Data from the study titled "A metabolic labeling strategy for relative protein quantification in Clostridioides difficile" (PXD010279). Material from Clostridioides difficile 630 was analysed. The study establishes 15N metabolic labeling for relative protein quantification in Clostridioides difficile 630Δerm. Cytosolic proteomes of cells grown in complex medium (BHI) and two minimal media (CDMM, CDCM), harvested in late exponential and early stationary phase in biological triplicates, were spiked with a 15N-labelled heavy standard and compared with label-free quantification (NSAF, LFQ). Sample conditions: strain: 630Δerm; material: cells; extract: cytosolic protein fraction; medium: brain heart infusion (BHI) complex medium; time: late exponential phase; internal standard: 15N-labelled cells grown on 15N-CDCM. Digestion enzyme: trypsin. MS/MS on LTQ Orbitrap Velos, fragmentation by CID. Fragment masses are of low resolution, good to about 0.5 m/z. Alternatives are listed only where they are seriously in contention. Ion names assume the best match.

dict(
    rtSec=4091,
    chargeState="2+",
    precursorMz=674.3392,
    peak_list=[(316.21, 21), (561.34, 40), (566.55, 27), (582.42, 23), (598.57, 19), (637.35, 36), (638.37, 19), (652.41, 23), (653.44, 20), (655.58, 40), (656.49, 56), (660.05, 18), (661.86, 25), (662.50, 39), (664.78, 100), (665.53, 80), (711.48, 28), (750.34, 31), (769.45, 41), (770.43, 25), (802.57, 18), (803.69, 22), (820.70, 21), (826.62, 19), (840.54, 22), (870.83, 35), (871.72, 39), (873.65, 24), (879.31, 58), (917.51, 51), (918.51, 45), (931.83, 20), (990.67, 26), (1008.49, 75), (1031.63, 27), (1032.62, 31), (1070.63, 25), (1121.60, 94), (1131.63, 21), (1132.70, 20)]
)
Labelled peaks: y5 637.35, y6 750.34, y7 879.31, y8 1008.49, y9 1121.60, y9(2+) 561.34, b6 711.48, b7 840.54, b9 1070.63, precursor-18(2+) 665.53, y5 13C 638.37
Best match: LLIEELEDN(deam)MK
Confidence in the match: firm
Monoisotopic mass: 1346.6639 Da | Cleavages seen: 7 of 10 | Observed mass: 1346.664 Da